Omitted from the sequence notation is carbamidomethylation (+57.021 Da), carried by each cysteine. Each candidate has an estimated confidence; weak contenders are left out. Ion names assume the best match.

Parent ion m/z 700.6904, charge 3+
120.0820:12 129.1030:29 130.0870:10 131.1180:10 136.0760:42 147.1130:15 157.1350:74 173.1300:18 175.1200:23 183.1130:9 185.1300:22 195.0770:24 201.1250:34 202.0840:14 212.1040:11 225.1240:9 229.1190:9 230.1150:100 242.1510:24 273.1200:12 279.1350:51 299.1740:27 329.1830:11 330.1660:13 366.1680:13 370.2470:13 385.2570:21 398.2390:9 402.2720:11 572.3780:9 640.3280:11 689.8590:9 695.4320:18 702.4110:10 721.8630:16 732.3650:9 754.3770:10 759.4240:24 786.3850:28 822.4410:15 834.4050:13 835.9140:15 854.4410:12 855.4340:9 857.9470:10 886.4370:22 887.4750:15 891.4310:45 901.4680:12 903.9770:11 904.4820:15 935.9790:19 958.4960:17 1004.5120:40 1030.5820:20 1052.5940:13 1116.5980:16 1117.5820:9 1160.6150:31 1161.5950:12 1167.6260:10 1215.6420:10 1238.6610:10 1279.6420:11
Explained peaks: 175.1200 [y1] | 385.2570 [y3] | 702.4110 [y6] | 759.4240 [y7] | 1116.5980 [y10] | 1279.6420 [y11] | 640.3280 [y11++] | 721.8630 [y12++] | 786.3850 [y13++] | 835.9140 [y14++] | 886.4370 [y15++] | 935.9790 [y16++] | 230.1150 [b2] | 329.1830 [b3] | 1052.5940 [y10-CH4SO] | 689.8590 [y12-CH4SO++] | 854.4410 [y15-CH4SO++] | 903.9770 [y16-CH4SO++] | 212.1040 [b2-H2O] | 330.1660 [internal TVE] | 136.0760 [immonium Y] | 904.4820 [y16-CH4SO++ M+1]
Top hit: TQVTVEYYNDKGAM[Oxidation]VPIR
Estimated probability: 99%
Molecular formula: C92H146N24O30S
Bond coverage: 11 of 17
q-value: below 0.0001
Precursor neutral mass: 2099.049 Da
Residues whose order the peaks leave open: T1-Q2, N9-K11, A13-V15, P16-I17

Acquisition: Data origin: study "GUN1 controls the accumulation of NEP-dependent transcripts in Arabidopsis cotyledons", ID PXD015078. Taxonomy: Arabidopsis thaliana. The sample: strain: Col-0; genotype: wild type; material: seedlings (cotyledons); treatment: lincomycin; time: 6 days after sowing; extract: soluble protein fraction. Protein digestion was performed with trypsin. Acquisition was done on Q Exactive.